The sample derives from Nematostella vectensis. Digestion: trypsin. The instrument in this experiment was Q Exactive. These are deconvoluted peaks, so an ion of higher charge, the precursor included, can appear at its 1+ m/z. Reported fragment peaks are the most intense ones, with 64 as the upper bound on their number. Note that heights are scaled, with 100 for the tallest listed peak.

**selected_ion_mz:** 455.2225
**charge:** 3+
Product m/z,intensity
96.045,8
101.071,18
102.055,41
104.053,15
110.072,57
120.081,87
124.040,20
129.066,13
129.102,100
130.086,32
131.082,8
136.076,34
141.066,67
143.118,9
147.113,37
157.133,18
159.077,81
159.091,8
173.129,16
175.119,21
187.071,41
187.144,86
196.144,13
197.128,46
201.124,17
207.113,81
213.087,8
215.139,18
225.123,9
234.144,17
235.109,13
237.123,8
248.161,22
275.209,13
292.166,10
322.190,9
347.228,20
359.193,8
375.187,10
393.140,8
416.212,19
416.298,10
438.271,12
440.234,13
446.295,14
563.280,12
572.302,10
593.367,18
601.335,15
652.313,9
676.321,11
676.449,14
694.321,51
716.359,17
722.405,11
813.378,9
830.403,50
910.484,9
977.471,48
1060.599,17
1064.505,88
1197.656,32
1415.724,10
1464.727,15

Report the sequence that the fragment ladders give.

The precursor sits at m/z 455.2225 with charge 3+, so the neutral mass is 1362.646 Da.

y fragments, read from the C-terminus, starting with one water and one proton (19.018):
y1 147.113: +128.095 = K
y2 275.209: +128.096 = K
y3 438.271: +163.062 = Y
y4 601.335: +163.064 = Y
y5 716.359: +115.024 = D
y6 830.403: +114.044 = N
y7 977.471: +147.068 = F
y8 1064.505: +87.034 = S
From the final y ion to the whole peptide (MH+): 299.15 = a gap, perhaps L/I + W

These singly charged ions give only part of the sequence: (299.15 Da)SFNDYYKK.

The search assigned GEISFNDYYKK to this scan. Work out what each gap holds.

- GEI: calculated 299.148, observed 299.15
Whole peptide: calculated 1362.646 Da, measured 1362.646.

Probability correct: 99%
Explained peaks:
129.102,y1-H2O+
1064.505,y8+
120.081,F immonium
159.077,a2+
830.403,y6+
977.471,y7+
187.071,b2+
102.055,E immonium
147.113,y1+
136.076,Y immonium
130.086,y1-NH3+
716.359,y5+
601.335,y4+
275.209,y2+
438.271,y3+
813.378,y6-NH3+
393.140,internal NDY